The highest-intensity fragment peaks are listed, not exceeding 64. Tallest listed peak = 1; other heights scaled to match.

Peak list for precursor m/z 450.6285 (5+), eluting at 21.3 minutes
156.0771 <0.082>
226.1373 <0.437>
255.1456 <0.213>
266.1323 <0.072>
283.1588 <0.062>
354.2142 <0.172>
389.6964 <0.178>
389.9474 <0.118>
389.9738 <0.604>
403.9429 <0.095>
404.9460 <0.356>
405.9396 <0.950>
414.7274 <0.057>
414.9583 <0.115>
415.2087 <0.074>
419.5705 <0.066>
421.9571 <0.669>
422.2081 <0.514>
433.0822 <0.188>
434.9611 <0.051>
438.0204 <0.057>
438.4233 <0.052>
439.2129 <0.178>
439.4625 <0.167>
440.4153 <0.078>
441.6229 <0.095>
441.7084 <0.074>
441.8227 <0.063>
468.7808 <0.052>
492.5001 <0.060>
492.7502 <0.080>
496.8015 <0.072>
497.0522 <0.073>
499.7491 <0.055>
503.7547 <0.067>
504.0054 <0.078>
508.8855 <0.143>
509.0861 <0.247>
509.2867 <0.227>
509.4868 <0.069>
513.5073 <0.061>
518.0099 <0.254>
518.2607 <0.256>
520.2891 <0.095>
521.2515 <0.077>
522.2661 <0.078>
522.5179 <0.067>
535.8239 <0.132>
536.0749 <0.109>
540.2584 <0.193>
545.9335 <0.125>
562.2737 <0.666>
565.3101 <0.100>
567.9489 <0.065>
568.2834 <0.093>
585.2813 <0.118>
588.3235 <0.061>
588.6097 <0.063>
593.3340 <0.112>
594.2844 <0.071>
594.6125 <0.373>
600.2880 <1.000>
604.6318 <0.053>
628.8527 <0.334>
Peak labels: 156.0771 [y1], 226.1373 [y4++], 255.1456 [y2], 283.1588 [y5++], 354.2142 [y3], 518.2607 [b5], 562.2737 [b15+++], 565.3101 [y5], 600.2880 [b16+++]
Leading candidate: YGSLPQKSHGRTQDENPVVH [probable, 90%]
Monoisotopic mass: 2248.0985 Da
Precursor mass error: +3.4 ppm
Explained intensity: 26%
Cleavages seen: 6 of 19
Neutral mass: 2248.106 Da
Residues whose order the peaks leave open: Y1-P5, Q6-E15

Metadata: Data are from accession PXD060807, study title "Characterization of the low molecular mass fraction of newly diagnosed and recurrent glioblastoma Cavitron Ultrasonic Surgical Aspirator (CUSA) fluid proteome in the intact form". Sampled organism(s): Homo sapiens. The sample: material: CUSA fluid from 5-ALA negative periphery; clinical group: newly diagnosed glioblastoma; extract: <10 kDa filtrate, intact peptides (FASP); pooling: pooled across patients. Measurement was carried out with no protease digestion. What were the spectra measured on? LTQ Orbitrap Elite.